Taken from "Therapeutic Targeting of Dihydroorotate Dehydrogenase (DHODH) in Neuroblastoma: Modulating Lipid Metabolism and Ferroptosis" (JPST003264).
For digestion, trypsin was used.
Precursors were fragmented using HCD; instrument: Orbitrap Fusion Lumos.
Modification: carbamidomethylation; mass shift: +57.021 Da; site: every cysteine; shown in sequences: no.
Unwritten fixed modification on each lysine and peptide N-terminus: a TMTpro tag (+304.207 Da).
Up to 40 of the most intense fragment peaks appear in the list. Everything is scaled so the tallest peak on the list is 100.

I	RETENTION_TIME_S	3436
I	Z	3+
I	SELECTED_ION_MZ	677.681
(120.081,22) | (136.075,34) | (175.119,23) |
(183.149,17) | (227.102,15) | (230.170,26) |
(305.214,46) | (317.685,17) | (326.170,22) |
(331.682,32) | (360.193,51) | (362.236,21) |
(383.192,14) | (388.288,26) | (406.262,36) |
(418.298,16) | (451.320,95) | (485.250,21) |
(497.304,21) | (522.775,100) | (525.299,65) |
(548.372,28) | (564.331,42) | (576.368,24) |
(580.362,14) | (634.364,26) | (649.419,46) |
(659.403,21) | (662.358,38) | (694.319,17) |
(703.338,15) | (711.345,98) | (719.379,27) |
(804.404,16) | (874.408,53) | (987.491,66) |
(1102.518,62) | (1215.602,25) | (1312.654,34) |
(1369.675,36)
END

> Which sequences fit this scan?
GYHGPLDLYPEFYR [confident]

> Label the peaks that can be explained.
y1 175.119, y3 485.250, y5 711.345, y6 874.408, y7 987.491, y8 1102.518, y9 1215.602, y10 1312.654, y11 1369.675, b1 362.236, b2 525.299, b3 662.358, b3^2 331.682, b4 719.379, b4^2 360.193, b7^2 522.775, y5-17 694.319, a2 497.304, a3 634.364, internal-PE 227.102, internal-PLD 326.170, internal-GPLD 383.192, F immonium 120.081, Y immonium 136.075, whole tag 305.214

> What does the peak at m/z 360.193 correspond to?
Peak m/z 360.193 -> b4^2: the first 4 residues (GYHG), charge 2+.

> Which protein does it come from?
Alpha-1,2-mannosyltransferase ALG9 (ALG9, Q9H6U8), residues 435 to 448.

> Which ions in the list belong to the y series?
y1, y3, y5, y6, y7, y8, y9, y10 and y11.